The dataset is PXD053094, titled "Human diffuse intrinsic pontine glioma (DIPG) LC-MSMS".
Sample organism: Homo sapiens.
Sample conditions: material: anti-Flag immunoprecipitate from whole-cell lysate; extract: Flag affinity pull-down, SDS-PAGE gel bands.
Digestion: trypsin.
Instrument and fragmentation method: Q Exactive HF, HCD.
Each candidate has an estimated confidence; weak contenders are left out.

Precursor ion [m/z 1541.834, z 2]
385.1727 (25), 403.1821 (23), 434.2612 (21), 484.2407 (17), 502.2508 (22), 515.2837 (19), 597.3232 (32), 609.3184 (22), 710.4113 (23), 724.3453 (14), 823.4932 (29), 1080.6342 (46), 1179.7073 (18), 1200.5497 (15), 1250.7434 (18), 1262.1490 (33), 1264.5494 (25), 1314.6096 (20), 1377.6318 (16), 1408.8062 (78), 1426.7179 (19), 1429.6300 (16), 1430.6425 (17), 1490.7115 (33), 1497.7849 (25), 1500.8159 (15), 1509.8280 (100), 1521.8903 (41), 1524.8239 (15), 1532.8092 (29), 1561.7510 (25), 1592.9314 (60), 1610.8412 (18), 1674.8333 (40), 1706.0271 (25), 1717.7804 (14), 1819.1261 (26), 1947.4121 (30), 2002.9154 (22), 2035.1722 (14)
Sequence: KSEAVGM(+15.99)SNQTDLLALGTAVGSILLYSTVK
Confidence in the match: 90%
Other contenders: -
Molecular formula: C134H228N34O46S | Explained intensity: 68% | Source protein: WD repeat-containing protein 43 (WDR43, Q15061) | Observed mass: 3081.653 Da | Order taken from the database: K1-V5, G6-Q10, T11-D12, G17-T18, G21-I23, S27-K30
Peak identities: y4 (434.2612), y5 +Y (597.3232), y6 +L (710.4113), y7 +L (823.4932), y10 +GSI (1080.6342), y11 +V (1179.7073), y12 +A (1250.7434), y14 +GT (1408.8062), y15 +L (1521.8903), y16 +A (1592.9314), y17 +L (1706.0271), y20 +TDL (2035.1722), b5 (515.2837), b12 (1264.5494), b13 +L (1377.6318), b14 +L (1490.7115), b15 +A (1561.7510), b16 +L (1674.8333), b12-CH4SO (1200.5497), b14-CH4SO (1426.7179), b16-CH4SO (1610.8412), precursor-CH4SO(2+) (1509.8280), precursor-H2O(2+) (1532.8092)